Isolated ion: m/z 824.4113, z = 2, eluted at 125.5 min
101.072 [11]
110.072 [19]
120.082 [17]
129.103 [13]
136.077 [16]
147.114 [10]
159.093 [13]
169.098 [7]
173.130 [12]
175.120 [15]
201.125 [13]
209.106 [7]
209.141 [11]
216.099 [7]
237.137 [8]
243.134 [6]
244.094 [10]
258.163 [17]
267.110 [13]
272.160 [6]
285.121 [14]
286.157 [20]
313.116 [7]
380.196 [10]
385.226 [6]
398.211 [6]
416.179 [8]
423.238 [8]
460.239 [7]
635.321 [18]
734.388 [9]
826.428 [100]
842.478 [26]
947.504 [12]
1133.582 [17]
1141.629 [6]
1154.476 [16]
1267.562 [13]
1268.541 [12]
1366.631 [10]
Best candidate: ATQDVWNVVPDFTR
Confidence in the match: confident
Other contenders: nothing close
Modified residues: none; Elemental formula: C74H110N20O23; Calculated mass: 1646.8053 Da; Error: +1.7 ppm; Matched intensity: 23%; Protein: Cys-Gly metallodipeptidase DUG1 (DUG1, Q5AKA5); Location: 412-425; Taxon: Candida albicans; Observed mass: 1646.808 Da; Stretches of unproven order: A1-D4, N7-V8, P10-D11, F12-T13
Matched peaks: 635.321 is y5; 120.082 is imm. F; 1133.582 is y9; 175.120 is y1; 159.093 is imm. W; 947.504 is y8; 101.072 is imm. Q; 734.388 is y6; 423.238 is y3; 416.179 is b4

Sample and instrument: Sample source (organism): Candida albicans. Sample conditions: material: isolated mitochondria; extract: FASP trypsin digest. Protein digestion was performed with trypsin. Instrument: LTQ Orbitrap Elite (fragmentation by HCD).